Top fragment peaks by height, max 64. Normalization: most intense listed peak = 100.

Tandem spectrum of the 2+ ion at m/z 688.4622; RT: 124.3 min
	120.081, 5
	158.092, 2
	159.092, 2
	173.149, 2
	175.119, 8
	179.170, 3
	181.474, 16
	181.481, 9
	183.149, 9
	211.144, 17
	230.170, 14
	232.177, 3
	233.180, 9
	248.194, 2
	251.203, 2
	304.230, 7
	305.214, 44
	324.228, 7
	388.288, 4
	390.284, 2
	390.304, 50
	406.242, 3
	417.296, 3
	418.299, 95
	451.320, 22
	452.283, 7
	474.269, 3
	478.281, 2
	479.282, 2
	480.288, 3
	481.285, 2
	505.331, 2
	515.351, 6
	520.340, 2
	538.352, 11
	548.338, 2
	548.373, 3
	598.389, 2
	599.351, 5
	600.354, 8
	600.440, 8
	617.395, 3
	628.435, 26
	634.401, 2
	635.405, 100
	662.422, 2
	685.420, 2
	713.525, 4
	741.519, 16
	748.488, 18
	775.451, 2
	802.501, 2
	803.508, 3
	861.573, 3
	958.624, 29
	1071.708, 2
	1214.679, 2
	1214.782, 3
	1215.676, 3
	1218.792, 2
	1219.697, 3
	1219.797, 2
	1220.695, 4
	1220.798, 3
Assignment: [+304.2071]-LPILPSK[+304.2071]
Confidence: tentative, 50%
Not ruled out: [+304.2071]-LPLLPSK[+304.2071], tentative, 50%
The I/L forms fit the peaks equally well.
What each peak is for the leading candidate:
635.405: y3
418.299: b1
390.304: a1
305.214: tag ion
958.624: y6
628.435: b3
451.320: y1
748.488: y4
211.144: int(PI)
741.519: b4
538.352: y2
183.149: int(PI-CO)
600.440: a3
324.228: int(PIL)
515.351: b2
713.525: a4
617.395: y3-H2O
861.573: y5
520.340: y2-H2O

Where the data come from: The study covers Homo sapiens and Mus musculus. Experimental condition: run type: fraction series; material: hippocampus; tmt channels: wild type and Crbn knockout mice (4 each); fraction: 14. Proteins were subjected to digestion with trypsin. Run on Orbitrap Eclipse, fragmented with HCD.